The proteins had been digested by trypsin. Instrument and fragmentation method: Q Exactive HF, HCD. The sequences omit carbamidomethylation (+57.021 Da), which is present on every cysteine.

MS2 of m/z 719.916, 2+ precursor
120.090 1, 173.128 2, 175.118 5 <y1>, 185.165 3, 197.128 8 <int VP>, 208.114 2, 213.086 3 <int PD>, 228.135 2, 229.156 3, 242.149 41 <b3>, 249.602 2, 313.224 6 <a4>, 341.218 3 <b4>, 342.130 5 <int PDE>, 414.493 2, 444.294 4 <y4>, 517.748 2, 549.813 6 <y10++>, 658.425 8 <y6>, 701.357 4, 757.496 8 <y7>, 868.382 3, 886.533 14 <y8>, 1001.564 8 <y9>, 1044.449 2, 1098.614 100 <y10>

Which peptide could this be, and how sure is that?
GALVPDEVTIGIVR
Estimated confidence: 99%
Other candidates: -

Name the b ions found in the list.
b3 and b4.

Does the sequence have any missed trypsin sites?
No missed sites.

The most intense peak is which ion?
m/z 1098.614 is labelled y10, which refers to the last 10 residues (PDEVTIGIVR), charge 1+.

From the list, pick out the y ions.
y1, y4, y6, y7, y8, y9 and y10.